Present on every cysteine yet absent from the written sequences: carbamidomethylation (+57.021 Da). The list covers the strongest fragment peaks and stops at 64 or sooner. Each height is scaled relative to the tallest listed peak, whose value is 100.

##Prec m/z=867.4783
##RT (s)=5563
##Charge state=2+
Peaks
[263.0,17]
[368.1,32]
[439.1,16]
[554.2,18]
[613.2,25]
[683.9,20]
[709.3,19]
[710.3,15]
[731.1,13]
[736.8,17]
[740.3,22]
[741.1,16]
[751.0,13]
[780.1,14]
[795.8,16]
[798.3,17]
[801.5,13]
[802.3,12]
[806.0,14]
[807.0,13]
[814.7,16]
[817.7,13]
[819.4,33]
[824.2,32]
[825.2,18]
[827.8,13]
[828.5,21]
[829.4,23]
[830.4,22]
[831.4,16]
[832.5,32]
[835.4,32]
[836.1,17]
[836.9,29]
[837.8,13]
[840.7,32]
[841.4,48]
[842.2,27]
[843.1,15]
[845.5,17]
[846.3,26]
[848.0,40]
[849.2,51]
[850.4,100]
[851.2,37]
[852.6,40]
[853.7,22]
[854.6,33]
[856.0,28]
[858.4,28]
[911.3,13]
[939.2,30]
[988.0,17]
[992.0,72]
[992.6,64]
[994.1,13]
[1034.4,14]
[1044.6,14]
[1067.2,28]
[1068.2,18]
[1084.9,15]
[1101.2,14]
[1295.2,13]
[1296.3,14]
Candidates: {"(fo)-LILADIQDDLGHALAK": "85%"}
Molecular formula: C77H128N20O25
Monoisotopic mass: 1732.9360 Da
Error: +3.5 ppm
Explained intensity: 19%
Cleavages seen: 8 of 15
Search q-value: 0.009
Neutral mass: 1732.942 Da
Marked peaks: b(3) at 368.1, y(8) at 824.2, y(9) at 939.2, y(10) at 1067.2, precursor-H2O++ at 858.4, y(14)++ at 740.3, y(13)++ at 683.9, y(7) at 709.3, b(5) at 554.2, y(8) M+1 at 825.2, y(10) M+1 at 1068.2, b(4) at 439.1, y(12) at 1295.2

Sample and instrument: Digestion of the proteins employed trypsin. Ions fragmented via CID. Fragment masses are of low resolution, good to about 0.5 m/z.